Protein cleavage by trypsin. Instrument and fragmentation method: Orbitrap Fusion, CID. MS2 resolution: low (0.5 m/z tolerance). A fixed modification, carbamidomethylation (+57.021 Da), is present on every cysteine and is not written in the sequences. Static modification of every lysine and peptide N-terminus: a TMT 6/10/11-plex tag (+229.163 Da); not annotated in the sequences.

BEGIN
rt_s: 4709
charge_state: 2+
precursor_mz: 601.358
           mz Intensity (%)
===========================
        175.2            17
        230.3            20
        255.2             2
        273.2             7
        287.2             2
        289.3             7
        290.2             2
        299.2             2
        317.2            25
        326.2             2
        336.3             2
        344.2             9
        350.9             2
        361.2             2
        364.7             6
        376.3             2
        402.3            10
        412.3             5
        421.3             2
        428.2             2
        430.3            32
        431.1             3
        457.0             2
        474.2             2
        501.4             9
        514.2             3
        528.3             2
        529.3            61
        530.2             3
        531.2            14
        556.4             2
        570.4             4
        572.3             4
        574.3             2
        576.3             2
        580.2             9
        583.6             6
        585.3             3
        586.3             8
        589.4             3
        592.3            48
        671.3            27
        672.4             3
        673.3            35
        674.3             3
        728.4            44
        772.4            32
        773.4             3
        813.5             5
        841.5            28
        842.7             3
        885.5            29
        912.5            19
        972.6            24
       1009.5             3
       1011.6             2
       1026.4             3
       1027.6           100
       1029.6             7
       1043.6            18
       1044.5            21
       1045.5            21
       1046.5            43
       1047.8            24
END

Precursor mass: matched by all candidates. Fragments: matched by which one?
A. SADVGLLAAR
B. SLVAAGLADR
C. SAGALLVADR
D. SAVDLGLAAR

SLVAAGLADR (B). In terms of matched b and y ions, the counts are 6 for A, 16 for B, 10 for C and 6 for D.

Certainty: confident
Peak assignments: 175.2 y1 | 273.2 y2-NH3 | 289.3 a1 | 317.2 b1 | 344.2 y3-NH3 | 361.2 y3 | 402.3 a2 | 412.3 b2-H2O | 430.3 b2 | 474.2 y4 | 501.4 a3 | 514.2 y5-NH3 | 529.3 b3 | 530.2 b3 isotope | 531.2 y5 | 572.3 a4 | 585.3 y6-NH3 | 592.3 parent-H2O++ | 671.3 b5 | 672.4 b5 isotope | 673.3 y7 | 674.3 y7 isotope | 728.4 b6 | 772.4 y8 | 773.4 y8 isotope | 813.5 a7 | 841.5 b7 | 842.7 b7 isotope | 885.5 y9 | 912.5 b8 | 1009.5 b9-H2O | 1027.6 b9